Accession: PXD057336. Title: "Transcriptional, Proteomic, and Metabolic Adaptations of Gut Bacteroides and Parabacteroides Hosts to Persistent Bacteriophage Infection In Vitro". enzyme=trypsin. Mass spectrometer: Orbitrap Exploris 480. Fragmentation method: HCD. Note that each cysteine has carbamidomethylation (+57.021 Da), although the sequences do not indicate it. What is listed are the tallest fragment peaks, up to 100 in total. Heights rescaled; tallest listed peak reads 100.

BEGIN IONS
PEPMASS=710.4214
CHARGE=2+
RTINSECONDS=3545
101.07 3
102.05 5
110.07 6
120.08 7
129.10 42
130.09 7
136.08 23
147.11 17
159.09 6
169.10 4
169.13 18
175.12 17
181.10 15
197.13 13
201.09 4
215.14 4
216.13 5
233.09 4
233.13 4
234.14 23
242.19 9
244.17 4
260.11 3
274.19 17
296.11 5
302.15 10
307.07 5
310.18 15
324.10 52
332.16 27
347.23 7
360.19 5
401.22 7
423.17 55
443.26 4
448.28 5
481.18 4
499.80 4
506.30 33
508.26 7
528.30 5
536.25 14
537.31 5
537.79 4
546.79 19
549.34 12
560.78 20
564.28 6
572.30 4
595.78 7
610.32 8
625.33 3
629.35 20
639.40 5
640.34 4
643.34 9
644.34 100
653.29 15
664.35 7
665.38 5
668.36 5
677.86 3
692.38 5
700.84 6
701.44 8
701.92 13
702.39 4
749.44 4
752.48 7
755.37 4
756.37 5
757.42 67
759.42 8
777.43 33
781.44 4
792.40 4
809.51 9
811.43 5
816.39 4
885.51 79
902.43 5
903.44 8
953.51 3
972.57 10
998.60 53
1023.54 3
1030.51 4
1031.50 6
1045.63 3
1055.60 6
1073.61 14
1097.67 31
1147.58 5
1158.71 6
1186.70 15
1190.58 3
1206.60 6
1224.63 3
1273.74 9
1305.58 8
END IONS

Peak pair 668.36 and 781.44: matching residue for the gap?
Peak-to-peak difference 113.08; matches leucine or isoleucine (L/I), residue mass 113.08.

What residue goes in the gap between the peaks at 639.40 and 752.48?
The gap comes to 113.08. The residue that fits is leucine or isoleucine (L/I), residue mass 113.08.

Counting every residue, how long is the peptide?
Residues: 12.

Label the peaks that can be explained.
129.10: y1-H2O | 234.14: y2 | 136.08: Imm-Y | 147.11: y1 | 1186.70: b10 | 1073.61: b9 | 701.92: prec-NH3^2 | 972.57: b8 | 1273.74: b11 | 809.51: b7 | 347.23: y3 | 752.48: b6 | 130.09: y1-NH3 | 1055.60: b9-H2O | 537.31: b9^2 | 639.40: b5 | 528.30: b9-H2O^2 | 448.28: y4 | 668.36: y6 | 216.13: y2-H2O | 781.44: y7 | 101.07: Imm-Q

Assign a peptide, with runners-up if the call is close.
LRQLQLGYTLSK
ID confidence: very strong, 99%
Further peaks fit a co-eluting peptide: YCVIKLPSGEVR/2 at m/z 710.88, with 175.12: y1 | 274.19: y2 | 324.10: b2 | 423.17: b3 | 536.25: b4 | 644.34: y6 | 664.35: b5 | 757.42: y7 | 777.43: b6 | 885.51: y8 | 998.60: y9 | 1097.67: y10